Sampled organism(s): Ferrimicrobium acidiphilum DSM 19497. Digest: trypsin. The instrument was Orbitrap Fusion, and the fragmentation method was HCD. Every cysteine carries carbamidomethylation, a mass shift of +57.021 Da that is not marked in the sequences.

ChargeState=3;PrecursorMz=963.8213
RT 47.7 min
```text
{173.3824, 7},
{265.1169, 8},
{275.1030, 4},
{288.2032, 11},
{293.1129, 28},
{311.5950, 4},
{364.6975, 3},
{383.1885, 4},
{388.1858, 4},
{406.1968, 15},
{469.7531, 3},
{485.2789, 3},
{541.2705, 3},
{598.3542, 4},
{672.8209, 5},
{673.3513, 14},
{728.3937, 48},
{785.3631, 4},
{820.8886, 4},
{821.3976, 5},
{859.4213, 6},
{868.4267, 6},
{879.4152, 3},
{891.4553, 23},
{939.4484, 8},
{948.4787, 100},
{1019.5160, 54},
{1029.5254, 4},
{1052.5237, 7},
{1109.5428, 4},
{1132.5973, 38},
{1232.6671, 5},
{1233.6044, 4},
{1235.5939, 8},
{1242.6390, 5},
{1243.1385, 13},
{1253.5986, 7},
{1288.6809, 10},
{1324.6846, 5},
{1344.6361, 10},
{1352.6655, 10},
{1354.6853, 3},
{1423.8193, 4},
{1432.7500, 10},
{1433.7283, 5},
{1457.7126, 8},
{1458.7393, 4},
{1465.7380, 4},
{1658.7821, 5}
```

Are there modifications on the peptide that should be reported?
Yes, it carries deamidation on Q11.

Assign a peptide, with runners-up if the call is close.
1. EYIPAVDAGIQ[Deamidated]DALGSGVLAGYPVEDLR (confidence 95%)

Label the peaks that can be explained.
a2+ at 265.1169 | b2-H2O+ at 275.1030 | y2+ at 288.2032 | b2+ at 293.1129 | y6++ at 364.6975 | b3-H2O+ at 388.1858 | b3+ at 406.1968 | b6+ at 673.3513 | y6+ at 728.3937 | b8+ at 859.4213 | y7+ at 891.4553 | y8+ at 948.4787 | y9+ at 1019.5160 | b10+ at 1029.5254 | y10+ at 1132.5973 | y25++ at 1242.6390 | y25++ iso1 at 1243.1385 | y12+ at 1288.6809 | b13+ at 1344.6361 | y14+ at 1432.7500 | b14+ at 1457.7126 | b17+ at 1658.7821

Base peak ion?
Peak m/z 948.4787 -> y8+: the last 8 residues (GYPVEDLR), charge 1+.

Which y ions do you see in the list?
y2, y6, y7, y8, y9, y10, y12, y14 and y25.

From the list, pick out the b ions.
b2, b3, b6, b8, b10, b13, b14 and b17.